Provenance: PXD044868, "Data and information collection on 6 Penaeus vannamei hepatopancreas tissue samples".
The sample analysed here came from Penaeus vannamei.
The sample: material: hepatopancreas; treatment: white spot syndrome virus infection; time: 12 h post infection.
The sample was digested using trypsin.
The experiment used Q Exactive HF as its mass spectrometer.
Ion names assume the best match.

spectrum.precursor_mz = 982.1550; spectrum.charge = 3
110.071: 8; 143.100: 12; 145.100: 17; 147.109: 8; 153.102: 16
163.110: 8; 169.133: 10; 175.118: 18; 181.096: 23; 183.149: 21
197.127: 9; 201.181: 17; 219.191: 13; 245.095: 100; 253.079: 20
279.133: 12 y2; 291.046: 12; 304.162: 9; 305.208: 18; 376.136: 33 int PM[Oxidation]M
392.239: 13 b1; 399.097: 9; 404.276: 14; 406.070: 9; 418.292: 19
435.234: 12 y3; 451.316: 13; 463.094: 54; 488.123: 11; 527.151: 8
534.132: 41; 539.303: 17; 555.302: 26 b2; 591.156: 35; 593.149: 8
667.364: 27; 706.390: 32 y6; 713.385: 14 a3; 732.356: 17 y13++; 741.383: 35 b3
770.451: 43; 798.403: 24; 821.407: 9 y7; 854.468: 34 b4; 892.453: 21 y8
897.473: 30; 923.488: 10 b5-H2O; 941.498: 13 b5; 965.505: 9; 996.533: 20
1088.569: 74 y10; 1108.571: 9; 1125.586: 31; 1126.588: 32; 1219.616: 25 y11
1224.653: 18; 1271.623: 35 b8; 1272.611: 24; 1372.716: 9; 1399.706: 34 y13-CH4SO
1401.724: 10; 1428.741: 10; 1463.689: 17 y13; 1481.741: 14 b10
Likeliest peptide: [iTRAQ8plex]-SYWLSTNDPIPM[Oxidation]MPVADSAIRPY (likely); [iTRAQ8plex]-SYWLSTNDPIP[Oxidation]MMPVADSAIRPY (long shot); [iTRAQ8plex]-SYWLSTNDPIPMM[Oxidation]PVADSAIRPY (long shot)
Too few site-determining ions to place the modification firmly.
Neutral mass: 2943.443 Da